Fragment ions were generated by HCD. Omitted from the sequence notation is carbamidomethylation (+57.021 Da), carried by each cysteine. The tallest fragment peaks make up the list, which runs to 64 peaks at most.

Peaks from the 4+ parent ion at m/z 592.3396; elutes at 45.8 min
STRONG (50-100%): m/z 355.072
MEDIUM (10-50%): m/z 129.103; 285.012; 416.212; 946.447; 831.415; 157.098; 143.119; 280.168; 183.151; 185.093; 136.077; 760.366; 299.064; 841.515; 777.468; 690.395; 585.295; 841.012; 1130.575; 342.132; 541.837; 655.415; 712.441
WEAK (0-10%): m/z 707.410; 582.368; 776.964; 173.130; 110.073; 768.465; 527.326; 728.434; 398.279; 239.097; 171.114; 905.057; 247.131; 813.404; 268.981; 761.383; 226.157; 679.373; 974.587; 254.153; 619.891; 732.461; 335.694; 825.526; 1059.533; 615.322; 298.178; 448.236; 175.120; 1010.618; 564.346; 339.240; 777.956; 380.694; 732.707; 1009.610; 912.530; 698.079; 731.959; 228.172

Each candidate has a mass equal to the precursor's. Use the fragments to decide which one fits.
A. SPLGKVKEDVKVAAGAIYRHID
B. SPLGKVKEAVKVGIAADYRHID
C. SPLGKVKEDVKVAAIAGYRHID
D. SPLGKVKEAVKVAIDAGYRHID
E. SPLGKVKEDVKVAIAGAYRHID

D, which is SPLGKVKEAVKVAIDAGYRHID. Count the b and y ions that match: 6 for A, 10 for B, 11 for C, 16 for D and 9 for E.

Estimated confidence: confident, 99%
Peak identities: 247.131 [y2], 380.694 [y6^2+], 831.415 [y7], 416.212 [y7^2+], 946.447 [y8], 1059.533 [y9], 1130.575 [y10], 615.322 [y11^2+], 679.373 [y12^2+], 690.395 [y19^3+], 185.093 [b2], 298.178 [b3], 582.368 [b6], 1009.610 [b10], 768.465 [b15^2+], 707.410 [b20^3+], 813.404 [y7-H2O], 280.168 [b3-H2O], 157.098 [a2], 398.279 [int(LGKV)], 448.236 [int(AGYR)], 110.073 [imm(H)], 136.077 [imm(Y)]